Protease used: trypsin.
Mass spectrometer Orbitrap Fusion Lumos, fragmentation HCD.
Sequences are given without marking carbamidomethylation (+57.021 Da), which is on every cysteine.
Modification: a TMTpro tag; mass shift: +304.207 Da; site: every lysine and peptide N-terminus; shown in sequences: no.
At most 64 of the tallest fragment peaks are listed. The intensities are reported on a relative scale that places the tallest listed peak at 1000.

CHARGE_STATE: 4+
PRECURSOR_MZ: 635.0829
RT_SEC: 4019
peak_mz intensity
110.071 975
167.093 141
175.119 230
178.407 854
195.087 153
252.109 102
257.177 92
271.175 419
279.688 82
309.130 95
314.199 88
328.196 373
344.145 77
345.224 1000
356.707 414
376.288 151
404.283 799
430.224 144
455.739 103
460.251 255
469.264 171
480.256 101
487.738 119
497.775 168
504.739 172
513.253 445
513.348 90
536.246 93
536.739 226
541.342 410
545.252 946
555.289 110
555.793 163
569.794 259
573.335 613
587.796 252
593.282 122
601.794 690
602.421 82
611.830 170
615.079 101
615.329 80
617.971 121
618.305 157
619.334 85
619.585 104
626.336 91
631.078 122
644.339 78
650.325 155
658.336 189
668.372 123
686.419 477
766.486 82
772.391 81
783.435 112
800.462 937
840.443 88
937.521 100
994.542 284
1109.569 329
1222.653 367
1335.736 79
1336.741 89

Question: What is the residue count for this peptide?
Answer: The peptide has 20 residues.

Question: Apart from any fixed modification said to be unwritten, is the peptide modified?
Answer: Yes, the peptide bears oxidation on M5.

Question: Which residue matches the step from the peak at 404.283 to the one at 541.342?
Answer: The gap comes to 137.059. The residue that fits is histidine (H), residue mass 137.059.

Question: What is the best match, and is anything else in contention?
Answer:
#1 VHNGM[Oxidation]DDLILDGHNILDGLR 99%

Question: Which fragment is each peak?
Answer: 175.119 [y1] | 345.224 [y3] | 460.251 [y4] | 573.335 [y5] | 686.419 [y6] | 800.462 [y7] | 937.521 [y8] | 469.264 [y8++] | 994.542 [y9] | 497.775 [y9++] | 1109.569 [y10] | 555.289 [y10++] | 1222.653 [y11] | 611.830 [y11++] | 1335.736 [y12] | 668.372 [y12++] | 404.283 [b1] | 541.342 [b2] | 271.175 [b2++] | 328.196 [b3++] | 356.707 [b4++] | 430.224 [b5++] | 487.738 [b6++] | 545.252 [b7++] | 601.794 [b8++] | 658.336 [b9++] | 772.391 [b11++] | 617.971 [b14+++] | 783.435 [y7-NH3] | 536.246 [b7-H2O++] | 536.739 [b7-NH3++] | 593.282 [b8-NH3++] | 376.288 [a1] | 513.348 [a2] | 167.093 [int. GH-CO] | 195.087 [int. GH] | 252.109 [int. HN] | 309.130 [int. HNG] | 344.145 [int. DDL] | 110.071 [H immonium] | 618.305 [b14+++ isotope] | 1336.741 [y12 isotope]